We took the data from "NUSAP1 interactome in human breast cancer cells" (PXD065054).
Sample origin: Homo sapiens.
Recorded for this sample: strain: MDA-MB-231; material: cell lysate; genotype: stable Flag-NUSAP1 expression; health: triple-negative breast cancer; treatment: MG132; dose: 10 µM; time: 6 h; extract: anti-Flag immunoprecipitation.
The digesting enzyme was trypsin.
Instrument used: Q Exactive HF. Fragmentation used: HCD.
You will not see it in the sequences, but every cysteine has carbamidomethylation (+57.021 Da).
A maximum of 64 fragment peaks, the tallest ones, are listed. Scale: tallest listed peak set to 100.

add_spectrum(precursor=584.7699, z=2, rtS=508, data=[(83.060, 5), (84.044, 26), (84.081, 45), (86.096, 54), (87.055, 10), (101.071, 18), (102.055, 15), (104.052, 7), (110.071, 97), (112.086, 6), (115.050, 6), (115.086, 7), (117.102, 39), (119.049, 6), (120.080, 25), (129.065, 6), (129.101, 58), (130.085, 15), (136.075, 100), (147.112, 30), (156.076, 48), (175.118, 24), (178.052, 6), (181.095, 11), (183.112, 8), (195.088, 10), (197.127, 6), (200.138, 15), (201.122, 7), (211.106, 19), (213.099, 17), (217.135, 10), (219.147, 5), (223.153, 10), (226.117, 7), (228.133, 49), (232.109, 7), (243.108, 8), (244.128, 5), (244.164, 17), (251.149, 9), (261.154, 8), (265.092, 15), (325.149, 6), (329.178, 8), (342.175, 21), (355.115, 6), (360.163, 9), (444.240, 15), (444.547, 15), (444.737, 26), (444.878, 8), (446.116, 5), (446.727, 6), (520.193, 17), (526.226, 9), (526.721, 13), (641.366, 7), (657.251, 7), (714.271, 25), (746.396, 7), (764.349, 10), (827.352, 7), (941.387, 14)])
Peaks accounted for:
156.08 → y1 +H
213.10 → y2 +G
360.16 → y3 +F
520.19 → y4 +C
657.25 → y5 +H
714.27 → y6 +G
827.35 → y7 +I
941.39 → y8 +N
228.13 → b2 +VQ
342.18 → b3 +N
195.09 → y2-H2O
526.72 → y9-NH3++
211.11 → b2-NH3
325.15 → b3-NH3
200.14 → a2
355.12 → GHC internal
84.04 → Imm-Q-NH3
86.10 → Imm-L/I
87.06 → Imm-N
101.07 → Imm-Q
110.07 → Imm-H
120.08 → Imm-F
Best hit: VQNIGHCFGH (very strong, 99%)
Modifications: only the fixed ones | Formula: C50H73N17O14S | Theoretical neutral mass: 1167.5244 Da | Mass error: +0.8 ppm | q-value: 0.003 | Protein match: tRNA (34-2'-O)-methyltransferase regulator WDR6 (WDR6, Q9NNW5) | Residues: 248-257 | Precursor neutral mass: 1167.525 Da